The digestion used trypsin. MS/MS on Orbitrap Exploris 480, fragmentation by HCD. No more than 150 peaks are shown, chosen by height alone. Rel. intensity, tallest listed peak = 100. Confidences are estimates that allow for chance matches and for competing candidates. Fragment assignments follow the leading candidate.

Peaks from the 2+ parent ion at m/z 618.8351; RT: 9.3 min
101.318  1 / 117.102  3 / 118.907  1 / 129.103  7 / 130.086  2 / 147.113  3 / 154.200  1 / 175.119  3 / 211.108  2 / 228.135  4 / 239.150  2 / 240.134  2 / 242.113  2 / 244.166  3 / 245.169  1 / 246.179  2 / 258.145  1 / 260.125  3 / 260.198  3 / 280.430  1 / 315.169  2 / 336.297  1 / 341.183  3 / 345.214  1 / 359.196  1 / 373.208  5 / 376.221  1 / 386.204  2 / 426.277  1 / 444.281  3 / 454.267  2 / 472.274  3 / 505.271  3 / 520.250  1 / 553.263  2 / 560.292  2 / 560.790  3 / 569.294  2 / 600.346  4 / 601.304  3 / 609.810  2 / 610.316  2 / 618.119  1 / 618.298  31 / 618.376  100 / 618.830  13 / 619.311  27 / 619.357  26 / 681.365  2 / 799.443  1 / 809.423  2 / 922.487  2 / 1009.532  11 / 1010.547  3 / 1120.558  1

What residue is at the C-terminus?
Lysine, K.

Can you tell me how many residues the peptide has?
Residues: 10.

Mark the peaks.
ion	m/z
y1	147.113
y4	553.263
y5	681.365
y5^2+	341.183
y6	809.423
y7	922.487
y8	1009.532
y8^2+	505.271
y9^2+	569.294
b2	228.135
b3	315.169
b7	799.443
y1-18	129.103
y1-17	130.086
y2-17	258.145
y9-17	1120.558
y9-18^2+	560.292
y9-17^2+	560.790
b2-17	211.108
parent-17^2+	610.316

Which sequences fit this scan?
VQSIQKDYQK
Posterior probability: 0.99

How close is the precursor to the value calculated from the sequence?
Expected m/z 618.8328; deviation +3.8 ppm.

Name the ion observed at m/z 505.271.
m/z 505.271 corresponds to y8^2+, i.e. the last 8 residues (SIQKDYQK), charge 2+.

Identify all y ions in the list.
y1, y4, y5, y6, y7, y8 and y9.